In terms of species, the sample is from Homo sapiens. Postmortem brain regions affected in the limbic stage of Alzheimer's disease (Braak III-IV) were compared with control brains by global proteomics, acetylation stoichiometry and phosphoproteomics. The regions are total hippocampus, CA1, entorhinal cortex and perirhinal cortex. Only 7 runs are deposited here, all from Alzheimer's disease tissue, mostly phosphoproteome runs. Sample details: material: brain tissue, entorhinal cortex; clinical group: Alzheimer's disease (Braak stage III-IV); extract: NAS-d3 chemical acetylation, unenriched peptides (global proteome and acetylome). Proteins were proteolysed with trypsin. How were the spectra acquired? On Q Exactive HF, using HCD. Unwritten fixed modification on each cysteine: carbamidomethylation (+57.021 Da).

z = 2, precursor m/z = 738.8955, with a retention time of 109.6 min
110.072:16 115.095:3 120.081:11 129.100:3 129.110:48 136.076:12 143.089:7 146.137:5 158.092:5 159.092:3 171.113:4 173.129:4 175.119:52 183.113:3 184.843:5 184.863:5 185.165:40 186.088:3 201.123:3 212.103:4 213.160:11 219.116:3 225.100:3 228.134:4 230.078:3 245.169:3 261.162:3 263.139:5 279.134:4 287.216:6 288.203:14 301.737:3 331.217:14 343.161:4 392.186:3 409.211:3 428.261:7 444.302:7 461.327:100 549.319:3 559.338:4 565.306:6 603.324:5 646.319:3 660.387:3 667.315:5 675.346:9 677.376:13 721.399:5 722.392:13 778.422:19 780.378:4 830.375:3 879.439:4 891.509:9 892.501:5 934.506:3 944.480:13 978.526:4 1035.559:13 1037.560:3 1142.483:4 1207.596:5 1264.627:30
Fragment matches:
| m/z | ion |
|---|---|
| 175.119 | y1+ |
| 185.165 | a2+ |
| 1264.627 | y13+ |
| 778.422 | y7+ |
| 677.376 | y6+ |
| 1035.559 | y10+ |
| 213.160 | b2+ |
| 120.081 | immonium F |
| 891.509 | y8+ |
| 158.092 | y1-NH3+ |
| 603.324 | y5-NH3+ |
| 1207.596 | y12+ |
| 978.526 | y9+ |
| 343.161 | internal-IGGD |
| 228.134 | internal-IGG |
| 549.319 | y4+ |
| 230.078 | internal-GGD |
Peptide: VIGGDGSLTGANLFR [50%] / VIGGDGSLTGANIFR [50%]
The I/L forms fit the peaks equally well.
Neutral mass: 1475.776 Da